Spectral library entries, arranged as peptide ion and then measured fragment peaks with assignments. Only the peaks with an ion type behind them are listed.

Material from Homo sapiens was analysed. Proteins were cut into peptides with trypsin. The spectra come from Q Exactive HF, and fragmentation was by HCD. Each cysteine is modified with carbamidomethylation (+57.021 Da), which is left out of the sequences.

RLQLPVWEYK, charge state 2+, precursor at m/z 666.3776
102.055 13 imm E
129.102 34 y1-H2O
130.086 24 y1-NH3
136.076 100 imm Y
147.113 36 y1
159.092 37 imm W
310.176 50 y2
421.207 12 y3-H2O
483.339 9 a4
511.336 14 b4
679.459 19 a6
707.456 41 b6
865.540 12 a7
893.532 24 b7
994.582 23 a8
1022.578 43 b8
Certainty: high, 99%